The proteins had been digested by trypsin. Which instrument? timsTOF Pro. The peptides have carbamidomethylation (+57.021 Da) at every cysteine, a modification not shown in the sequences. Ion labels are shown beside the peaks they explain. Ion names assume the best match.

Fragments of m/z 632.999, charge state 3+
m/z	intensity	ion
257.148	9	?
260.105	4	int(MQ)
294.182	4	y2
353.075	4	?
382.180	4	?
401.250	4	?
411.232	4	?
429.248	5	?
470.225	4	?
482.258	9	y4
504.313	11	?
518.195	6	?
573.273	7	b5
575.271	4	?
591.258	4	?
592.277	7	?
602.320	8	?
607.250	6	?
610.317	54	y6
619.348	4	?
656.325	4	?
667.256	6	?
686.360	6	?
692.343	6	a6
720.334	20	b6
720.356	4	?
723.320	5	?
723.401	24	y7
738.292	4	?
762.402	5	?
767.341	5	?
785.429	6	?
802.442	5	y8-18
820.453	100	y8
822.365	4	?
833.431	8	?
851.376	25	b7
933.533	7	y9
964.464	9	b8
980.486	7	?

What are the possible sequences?
  LAMQEFMILPIGASTFK (99%)

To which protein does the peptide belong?
phosphopyruvate hydratase (eno1a, A0A1S3MJ88, Salmo salar), residues 163 to 179 (shared; other genes: 2).

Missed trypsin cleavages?
None present.

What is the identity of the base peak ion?
m/z 820.453 is y8: the last 8 residues (PIGASTFK), charge 1+.